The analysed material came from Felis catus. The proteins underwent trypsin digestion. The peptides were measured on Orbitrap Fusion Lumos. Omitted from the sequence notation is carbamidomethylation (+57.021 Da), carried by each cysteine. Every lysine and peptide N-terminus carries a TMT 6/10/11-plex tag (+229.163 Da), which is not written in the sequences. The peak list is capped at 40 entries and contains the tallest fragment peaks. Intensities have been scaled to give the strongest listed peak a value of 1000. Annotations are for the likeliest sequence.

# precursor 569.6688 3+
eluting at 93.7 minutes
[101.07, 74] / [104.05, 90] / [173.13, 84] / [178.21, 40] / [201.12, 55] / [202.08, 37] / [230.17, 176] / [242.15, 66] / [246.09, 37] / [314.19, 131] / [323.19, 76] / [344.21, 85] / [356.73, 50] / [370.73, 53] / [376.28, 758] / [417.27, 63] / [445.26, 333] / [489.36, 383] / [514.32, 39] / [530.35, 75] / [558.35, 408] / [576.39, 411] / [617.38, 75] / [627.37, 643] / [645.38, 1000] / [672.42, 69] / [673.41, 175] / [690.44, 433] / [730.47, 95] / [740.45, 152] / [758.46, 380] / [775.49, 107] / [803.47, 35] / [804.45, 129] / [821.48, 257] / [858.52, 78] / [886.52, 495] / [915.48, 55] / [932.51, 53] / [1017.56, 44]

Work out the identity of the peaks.
- b4, 645.38
- y1, 376.28
- b4-H2O, 627.37
- b6, 886.52
- y4, 690.44
- y3, 576.39
- b3, 558.35
- y2, 489.36
- b5, 758.46
- b2, 445.26
- y5, 821.48
- tag ion, 230.17
- y4-NH3, 673.41
- b5-H2O, 740.45
- y5-NH3, 804.45
- a5, 730.47
- immonium M, 104.05
- b1, 344.21
- int(LS-CO), 173.13
- a6, 858.52
- a4, 617.38
- a3, 530.35
- immonium Q, 101.07
- y4-H2O, 672.42
- int(LQ), 242.15
- a2, 417.27
- int(LS), 201.12
- y6-NH3, 932.51
- b7, 1017.56
- int(MN), 246.09
- int(NS), 202.08
- y5-H2O, 803.47

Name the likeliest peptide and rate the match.
1. NTLSLQMNSLK (99%)

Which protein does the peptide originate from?
IgH variable region (A0A291NGT3), residues 96 to 106.

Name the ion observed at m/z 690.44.
For m/z 690.44, the assignment is y4: the last 4 residues (NSLK), charge 1+.

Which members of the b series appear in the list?
b1, b2, b3, b4, b5, b6 and b7.